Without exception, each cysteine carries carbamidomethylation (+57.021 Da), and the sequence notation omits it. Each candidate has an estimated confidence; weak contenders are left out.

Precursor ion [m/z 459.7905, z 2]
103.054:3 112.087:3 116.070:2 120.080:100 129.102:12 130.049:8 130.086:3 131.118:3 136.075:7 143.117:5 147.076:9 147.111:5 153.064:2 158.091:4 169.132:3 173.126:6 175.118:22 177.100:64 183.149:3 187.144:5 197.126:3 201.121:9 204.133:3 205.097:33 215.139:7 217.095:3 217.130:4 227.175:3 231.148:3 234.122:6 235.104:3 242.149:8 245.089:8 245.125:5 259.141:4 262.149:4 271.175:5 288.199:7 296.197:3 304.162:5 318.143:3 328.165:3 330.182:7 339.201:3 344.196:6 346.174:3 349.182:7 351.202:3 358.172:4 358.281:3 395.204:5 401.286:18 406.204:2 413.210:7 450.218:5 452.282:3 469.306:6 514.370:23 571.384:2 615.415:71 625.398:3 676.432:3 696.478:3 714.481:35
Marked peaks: y1 175.118; y2 288.199; y3 401.286; y4 514.370; y5 615.415; y6 714.481; b2 205.097; b3 304.162; y1-NH3 158.091; y2-NH3 271.175; y6-H2O 696.478; a2 177.100; int VT-CO 173.126; int TL-CO 187.144; int TL-H2O 197.126; int VT 201.121; int TL 215.139; int LI 227.175; R-NH3 immonium 112.087; F immonium 120.080
Assignment: GFVTLIIR (99%)
Modified residues: none
Monoisotopic mass: 917.5698 Da
Matched intensity: 68%
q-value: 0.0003
Order not fixed by the main ion series: G1-F2

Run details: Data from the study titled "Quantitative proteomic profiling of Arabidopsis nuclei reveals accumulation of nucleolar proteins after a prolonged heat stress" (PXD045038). The biological source of the sample is Arabidopsis thaliana. The sample: strain: Col-0; material: seedling nuclei; time: 15-day-old seedlings; medium: MS medium with 1% sucrose; extract: nuclear protein extract. The protease here was trypsin. The instrument was Q Exactive Plus.